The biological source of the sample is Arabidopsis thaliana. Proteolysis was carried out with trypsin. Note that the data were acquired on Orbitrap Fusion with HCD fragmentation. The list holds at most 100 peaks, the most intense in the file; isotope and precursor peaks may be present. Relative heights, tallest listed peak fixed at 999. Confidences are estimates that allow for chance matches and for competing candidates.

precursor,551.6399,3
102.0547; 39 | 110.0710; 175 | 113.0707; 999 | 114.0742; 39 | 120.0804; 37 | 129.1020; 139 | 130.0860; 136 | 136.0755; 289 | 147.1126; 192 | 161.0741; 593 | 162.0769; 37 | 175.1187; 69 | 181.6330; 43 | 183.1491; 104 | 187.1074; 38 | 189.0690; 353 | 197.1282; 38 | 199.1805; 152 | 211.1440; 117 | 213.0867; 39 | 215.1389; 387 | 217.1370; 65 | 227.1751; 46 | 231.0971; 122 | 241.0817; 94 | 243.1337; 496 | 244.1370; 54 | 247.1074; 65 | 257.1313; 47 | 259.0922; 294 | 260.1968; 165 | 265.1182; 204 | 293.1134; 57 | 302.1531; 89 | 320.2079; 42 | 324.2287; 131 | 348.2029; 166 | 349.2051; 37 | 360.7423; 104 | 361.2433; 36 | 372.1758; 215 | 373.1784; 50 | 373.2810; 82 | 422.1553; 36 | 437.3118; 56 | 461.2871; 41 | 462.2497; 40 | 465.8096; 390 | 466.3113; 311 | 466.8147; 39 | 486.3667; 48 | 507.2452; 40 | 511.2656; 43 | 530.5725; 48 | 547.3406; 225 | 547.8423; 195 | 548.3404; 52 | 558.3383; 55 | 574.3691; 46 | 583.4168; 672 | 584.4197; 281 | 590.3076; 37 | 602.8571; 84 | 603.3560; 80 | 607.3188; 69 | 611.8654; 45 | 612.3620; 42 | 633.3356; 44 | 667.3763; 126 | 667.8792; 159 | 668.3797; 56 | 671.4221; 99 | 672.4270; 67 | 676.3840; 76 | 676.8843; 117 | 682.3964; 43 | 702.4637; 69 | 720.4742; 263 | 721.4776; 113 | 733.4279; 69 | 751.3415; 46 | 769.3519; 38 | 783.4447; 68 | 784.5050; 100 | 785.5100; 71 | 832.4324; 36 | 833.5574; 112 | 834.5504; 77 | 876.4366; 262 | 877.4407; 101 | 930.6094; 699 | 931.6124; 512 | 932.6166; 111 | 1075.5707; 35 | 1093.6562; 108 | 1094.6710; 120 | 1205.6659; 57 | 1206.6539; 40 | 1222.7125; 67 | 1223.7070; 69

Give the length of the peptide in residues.
It has 14 residues.

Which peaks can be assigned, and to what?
{"147.11": "y(1) +K", "260.20": "y(2) +L", "373.28": "y(3) +L", "486.37": "y(4) +L", "583.42": "y(5) +P", "720.47": "y(6) +H", "360.74": "y(6)++", "833.56": "y(7) +L", "930.61": "y(8) +P", "465.81": "y(8)++", "547.34": "y(9)++ +Y", "1222.71": "y(10) +E", "611.87": "y(10)++", "676.38": "y(11)++ +E", "189.07": "b(2) +GM", "302.15": "b(3) +L", "129.10": "y(1)-H2O", "130.09": "y(1)-NH3", "602.86": "y(10)-H2O++", "667.38": "y(11)-H2O++", "161.07": "a(2)", "183.15": "int. PL-CO", "199.18": "int. LL-CO", "211.14": "int. PL", "215.14": "int. LE-CO", "227.18": "int. LL", "231.10": "int. EE-CO", "241.08": "int. EE-H2O", "243.13": "int. LE", "259.09": "int. EE", "265.12": "int. EY-CO", "293.11": "int. EY", "324.23": "int. PLL", "348.20": "int. PLH", "372.18": "int. LEE", "422.16": "int. EEY", "437.31": "int. PLLL", "461.29": "int. LHPL", "511.27": "int. YPLH", "558.34": "int. PLHPL", "671.42": "int. PLHPLL", "102.05": "Imm-E", "110.07": "Imm-H", "136.08": "Imm-Y", "162.08": "a(2) iso1", "244.14": "int. LE iso1", "349.21": "int. PLH iso1", "361.24": "y(6)++ iso1", "373.18": "int. LEE iso1", "466.31": "y(8)++ iso1", "466.81": "y(8)++ iso2", "547.84": "y(9)++ iso1", "548.34": "y(9)++ iso2", "584.42": "y(5) iso1", "603.36": "y(10)-H2O++ iso1", "612.36": "y(10)++ iso1", "667.88": "y(11)-H2O++ iso1", "668.38": "y(11)-H2O++ iso2", "672.43": "int. PLHPLL iso1", "676.88": "y(11)++ iso1", "721.48": "y(6) iso1", "931.61": "y(8) iso1", "932.62": "y(8) iso2", "1223.71": "y(10) iso1"}

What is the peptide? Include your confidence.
{"GMLEEYPLHPLLLK": "confident"}